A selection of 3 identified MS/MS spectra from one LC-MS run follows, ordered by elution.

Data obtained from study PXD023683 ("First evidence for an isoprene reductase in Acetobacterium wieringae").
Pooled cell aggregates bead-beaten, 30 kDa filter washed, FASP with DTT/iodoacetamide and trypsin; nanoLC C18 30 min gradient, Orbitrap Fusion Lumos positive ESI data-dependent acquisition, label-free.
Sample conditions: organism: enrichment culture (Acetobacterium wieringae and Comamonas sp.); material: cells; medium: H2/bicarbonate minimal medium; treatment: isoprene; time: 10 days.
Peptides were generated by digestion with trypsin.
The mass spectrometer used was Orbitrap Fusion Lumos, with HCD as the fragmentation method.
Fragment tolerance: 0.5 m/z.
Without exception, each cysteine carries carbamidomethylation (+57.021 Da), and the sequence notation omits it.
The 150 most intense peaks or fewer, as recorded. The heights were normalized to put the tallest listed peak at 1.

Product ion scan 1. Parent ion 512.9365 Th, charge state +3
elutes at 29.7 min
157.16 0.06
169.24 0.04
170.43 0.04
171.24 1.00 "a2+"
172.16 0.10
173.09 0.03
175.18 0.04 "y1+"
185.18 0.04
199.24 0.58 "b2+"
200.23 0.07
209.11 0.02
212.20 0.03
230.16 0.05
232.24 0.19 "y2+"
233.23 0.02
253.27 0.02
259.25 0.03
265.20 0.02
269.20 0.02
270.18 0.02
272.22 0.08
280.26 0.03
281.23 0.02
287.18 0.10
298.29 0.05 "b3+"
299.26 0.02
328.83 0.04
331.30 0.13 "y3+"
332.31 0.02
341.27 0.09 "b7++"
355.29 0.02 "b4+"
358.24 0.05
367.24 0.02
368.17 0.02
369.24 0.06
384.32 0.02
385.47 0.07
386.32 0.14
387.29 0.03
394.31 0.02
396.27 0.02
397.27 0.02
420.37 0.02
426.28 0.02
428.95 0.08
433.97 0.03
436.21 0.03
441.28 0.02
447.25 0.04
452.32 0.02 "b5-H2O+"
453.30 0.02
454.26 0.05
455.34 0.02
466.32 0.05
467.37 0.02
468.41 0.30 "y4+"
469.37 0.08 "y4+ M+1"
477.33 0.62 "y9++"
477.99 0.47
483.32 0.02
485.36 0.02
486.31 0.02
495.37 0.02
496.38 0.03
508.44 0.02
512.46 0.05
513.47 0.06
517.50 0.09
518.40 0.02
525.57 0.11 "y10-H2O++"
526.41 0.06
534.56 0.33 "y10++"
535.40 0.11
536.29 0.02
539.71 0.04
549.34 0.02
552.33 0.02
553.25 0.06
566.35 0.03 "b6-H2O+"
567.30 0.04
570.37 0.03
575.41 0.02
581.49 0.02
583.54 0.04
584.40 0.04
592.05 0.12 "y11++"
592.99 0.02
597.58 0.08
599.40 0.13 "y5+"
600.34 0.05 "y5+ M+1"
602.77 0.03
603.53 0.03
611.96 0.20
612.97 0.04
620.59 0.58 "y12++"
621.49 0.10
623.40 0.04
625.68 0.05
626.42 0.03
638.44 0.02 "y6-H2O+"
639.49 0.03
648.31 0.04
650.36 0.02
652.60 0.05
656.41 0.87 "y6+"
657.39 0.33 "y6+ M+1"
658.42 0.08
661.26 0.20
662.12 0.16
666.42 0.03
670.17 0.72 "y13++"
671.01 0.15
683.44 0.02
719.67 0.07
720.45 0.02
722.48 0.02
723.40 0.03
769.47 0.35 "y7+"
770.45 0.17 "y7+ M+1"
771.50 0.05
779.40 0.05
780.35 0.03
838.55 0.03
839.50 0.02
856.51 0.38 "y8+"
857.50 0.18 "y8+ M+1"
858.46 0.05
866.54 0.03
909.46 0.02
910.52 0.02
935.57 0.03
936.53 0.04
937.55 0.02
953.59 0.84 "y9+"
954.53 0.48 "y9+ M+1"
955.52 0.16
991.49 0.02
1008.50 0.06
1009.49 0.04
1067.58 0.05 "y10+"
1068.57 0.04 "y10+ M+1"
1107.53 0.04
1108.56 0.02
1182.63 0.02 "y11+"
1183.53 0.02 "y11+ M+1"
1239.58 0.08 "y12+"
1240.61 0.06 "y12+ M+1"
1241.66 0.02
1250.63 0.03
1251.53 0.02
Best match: VVVGDNPSLGMHVGR
Reliability: 0.99
Other candidates: none
Monoisotopic mass: 1535.7878 Da; Cleavages seen: 13 of 14; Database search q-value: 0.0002; Order taken from the database: none

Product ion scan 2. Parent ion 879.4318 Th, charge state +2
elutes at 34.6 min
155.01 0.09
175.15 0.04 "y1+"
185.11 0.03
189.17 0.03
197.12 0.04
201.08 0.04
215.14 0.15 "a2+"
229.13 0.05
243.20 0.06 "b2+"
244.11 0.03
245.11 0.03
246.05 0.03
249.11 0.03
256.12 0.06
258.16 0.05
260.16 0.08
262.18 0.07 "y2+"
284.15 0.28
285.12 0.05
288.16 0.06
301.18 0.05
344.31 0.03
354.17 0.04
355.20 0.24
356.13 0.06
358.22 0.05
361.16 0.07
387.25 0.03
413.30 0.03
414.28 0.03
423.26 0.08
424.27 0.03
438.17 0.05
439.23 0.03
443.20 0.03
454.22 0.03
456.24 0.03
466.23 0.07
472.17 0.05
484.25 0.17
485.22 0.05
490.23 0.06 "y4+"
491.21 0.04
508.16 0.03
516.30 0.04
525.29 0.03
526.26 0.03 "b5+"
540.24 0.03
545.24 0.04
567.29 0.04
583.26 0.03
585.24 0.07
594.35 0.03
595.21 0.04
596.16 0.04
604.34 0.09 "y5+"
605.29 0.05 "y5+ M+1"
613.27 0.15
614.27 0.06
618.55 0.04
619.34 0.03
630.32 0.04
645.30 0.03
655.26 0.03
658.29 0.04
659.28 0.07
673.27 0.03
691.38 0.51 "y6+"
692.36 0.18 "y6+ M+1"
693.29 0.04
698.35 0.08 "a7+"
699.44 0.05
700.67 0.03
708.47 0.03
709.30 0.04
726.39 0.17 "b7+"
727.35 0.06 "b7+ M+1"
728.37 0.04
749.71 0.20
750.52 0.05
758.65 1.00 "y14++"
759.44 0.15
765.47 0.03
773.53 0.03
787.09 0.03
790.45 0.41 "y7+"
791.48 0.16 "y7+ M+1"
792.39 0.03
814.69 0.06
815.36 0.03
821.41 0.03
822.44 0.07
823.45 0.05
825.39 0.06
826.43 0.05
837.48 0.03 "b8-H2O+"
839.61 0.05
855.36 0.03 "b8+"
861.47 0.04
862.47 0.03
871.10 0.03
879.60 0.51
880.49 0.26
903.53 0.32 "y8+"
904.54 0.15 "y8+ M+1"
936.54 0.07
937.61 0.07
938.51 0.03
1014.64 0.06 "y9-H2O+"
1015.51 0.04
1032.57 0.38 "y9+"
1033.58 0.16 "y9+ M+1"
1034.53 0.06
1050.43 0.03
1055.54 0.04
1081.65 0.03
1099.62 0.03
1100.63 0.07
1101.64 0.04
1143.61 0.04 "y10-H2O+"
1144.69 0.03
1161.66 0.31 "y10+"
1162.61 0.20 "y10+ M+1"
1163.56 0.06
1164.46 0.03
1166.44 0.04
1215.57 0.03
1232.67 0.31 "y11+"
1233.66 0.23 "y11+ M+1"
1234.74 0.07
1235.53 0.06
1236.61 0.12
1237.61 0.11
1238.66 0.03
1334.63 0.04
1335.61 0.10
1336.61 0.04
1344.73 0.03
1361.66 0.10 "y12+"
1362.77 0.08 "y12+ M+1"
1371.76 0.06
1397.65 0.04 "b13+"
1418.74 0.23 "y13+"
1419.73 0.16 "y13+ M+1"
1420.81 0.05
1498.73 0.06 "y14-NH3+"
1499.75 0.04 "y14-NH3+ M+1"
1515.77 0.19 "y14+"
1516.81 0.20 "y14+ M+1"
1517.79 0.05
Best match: ELPGEAEELVSNEVSR
Reliability: 0.99
Other candidates: none
Monoisotopic mass: 1756.8479 Da; Cleavages seen: 14 of 15; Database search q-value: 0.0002; Order taken from the database: E1-L2

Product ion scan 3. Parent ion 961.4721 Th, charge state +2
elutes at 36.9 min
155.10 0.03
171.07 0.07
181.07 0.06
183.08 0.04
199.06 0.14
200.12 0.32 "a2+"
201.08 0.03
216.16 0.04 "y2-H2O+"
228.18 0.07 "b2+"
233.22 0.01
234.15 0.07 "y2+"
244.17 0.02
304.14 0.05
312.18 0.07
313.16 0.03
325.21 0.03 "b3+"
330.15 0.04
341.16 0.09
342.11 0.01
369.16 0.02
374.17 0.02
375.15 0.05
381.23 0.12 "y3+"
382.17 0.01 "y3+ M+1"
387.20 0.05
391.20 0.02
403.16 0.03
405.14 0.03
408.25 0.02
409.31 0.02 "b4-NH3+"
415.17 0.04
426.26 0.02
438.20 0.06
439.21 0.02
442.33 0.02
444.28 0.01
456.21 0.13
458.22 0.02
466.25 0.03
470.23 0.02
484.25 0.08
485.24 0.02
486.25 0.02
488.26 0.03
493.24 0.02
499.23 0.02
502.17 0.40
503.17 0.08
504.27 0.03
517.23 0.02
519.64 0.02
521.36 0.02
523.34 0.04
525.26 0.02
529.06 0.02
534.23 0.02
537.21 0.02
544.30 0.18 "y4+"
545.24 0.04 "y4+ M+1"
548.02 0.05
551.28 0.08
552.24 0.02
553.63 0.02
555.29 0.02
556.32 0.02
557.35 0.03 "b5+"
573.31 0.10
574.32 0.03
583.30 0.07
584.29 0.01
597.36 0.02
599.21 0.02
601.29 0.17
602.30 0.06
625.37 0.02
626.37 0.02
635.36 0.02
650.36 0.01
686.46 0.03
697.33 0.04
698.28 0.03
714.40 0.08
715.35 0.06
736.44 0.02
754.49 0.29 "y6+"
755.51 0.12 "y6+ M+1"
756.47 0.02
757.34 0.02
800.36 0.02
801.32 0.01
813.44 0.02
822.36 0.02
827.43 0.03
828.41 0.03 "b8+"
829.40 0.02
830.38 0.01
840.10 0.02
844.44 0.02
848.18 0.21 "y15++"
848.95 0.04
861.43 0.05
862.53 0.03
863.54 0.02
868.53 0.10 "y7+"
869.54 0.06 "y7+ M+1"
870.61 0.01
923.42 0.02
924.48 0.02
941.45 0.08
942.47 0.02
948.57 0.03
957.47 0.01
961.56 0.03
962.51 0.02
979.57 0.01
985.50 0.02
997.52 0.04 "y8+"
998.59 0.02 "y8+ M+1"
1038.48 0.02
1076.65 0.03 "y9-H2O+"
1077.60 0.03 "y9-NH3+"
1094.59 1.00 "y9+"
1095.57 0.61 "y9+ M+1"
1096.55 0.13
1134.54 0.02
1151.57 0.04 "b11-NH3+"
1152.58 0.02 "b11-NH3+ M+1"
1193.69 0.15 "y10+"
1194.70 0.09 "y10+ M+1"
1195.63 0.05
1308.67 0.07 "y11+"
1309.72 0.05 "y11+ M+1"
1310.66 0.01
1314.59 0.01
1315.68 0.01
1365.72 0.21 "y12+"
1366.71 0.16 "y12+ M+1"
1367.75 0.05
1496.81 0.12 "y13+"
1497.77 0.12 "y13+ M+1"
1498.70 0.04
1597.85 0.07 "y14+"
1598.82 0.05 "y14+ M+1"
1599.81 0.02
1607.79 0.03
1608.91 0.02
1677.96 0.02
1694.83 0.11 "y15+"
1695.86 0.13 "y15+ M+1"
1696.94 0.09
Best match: NIPTMGDVPENPIYFSK
Reliability: 0.99
Other candidates: none
Monoisotopic mass: 1920.9292 Da; Cleavages seen: 13 of 16; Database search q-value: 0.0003; Order taken from the database: N1-I2, P12-I13, S16-K17